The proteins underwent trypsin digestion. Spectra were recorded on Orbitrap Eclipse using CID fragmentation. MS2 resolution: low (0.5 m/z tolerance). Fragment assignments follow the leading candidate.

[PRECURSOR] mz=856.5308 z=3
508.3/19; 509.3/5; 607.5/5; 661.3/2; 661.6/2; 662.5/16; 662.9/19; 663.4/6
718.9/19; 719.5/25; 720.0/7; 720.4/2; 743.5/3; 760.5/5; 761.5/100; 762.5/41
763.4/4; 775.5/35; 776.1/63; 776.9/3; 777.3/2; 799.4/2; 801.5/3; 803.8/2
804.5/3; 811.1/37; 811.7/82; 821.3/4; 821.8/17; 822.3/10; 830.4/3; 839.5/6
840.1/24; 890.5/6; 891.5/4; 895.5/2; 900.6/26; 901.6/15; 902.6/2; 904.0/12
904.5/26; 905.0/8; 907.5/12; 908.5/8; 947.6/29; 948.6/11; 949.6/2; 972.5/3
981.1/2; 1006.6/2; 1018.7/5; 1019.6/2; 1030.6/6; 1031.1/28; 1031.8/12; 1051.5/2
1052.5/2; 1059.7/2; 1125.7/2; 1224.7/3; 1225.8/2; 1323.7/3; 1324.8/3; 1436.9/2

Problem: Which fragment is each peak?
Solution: 508.3: y2, 509.3: y2 M+1, 607.5: y3, 662.9: b12++, 718.9: b13++, 743.5: y5-H2O, 761.5: y5, 762.5: y5 M+1, 775.5: b14++, 801.5: b6, 811.1: b15++, 839.5: b16++, 890.5: y6, 891.5: y6 M+1, 900.6: b7, 901.6: b7 M+1, 904.5: b17++, 947.6: y7, 948.6: y7 M+1, 981.1: b19++, 1018.7: y8, 1019.6: y8 M+1, 1030.6: b20++, 1125.7: b10, 1224.7: b11, 1225.8: b11 M+1, 1323.7: b12, 1436.9: b13

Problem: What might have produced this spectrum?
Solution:
1. [TMTpro]-VLGGGLVPGAVVLLAGEPGVGK[TMTpro]: almost certain